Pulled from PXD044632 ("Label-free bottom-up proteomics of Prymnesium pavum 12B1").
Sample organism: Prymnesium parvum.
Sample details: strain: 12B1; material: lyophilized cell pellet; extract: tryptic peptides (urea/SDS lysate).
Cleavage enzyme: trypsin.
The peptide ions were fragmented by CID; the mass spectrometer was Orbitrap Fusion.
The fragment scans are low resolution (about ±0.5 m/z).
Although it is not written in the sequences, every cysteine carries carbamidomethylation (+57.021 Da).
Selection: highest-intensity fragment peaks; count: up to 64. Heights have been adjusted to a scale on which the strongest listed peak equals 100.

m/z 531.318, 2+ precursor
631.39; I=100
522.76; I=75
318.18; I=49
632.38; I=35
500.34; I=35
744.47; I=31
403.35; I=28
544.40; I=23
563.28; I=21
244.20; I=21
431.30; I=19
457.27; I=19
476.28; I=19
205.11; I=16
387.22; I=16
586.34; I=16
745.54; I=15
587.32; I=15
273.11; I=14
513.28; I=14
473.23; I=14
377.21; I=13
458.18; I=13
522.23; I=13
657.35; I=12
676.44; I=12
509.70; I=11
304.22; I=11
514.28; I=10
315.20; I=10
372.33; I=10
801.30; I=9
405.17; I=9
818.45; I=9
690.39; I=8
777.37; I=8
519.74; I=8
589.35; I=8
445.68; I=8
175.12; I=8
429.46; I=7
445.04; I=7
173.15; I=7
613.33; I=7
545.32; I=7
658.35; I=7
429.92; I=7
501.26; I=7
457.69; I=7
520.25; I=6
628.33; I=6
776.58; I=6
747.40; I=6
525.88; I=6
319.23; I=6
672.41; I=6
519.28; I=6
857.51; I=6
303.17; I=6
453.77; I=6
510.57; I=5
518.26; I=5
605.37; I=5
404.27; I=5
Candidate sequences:
1. FGLISATKPK, 0.99
Formula: C50H84N12O13 | Monoisotopic mass: 1060.6281 Da | Share of listed intensity explained: 58% | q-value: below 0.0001 | Precursor neutral mass: 1060.621 Da | Residues the ladder does not order: F1-G2, P9-K10
Peak labels: 631.39 [y6], 522.76 [precursor-H2O 2+], 318.18 [b3], 632.38 [y6 iso1], 500.34 [b5-H2O], 744.47 [y7], 403.35 [a4], 544.40 [y5], 244.20 [y2], 431.30 [b4], 205.11 [b2], 745.54 [y7 iso1], 473.23 [y4], 372.33 [y3], 818.45 [b8], 690.39 [b7], 589.35 [b6], 429.46 [y8 2+], 613.33 [y6-H2O], 545.32 [y5 iso1], 501.26 [b5-H2O iso1], 672.41 [b7-H2O], 857.51 [y8], 518.26 [b5]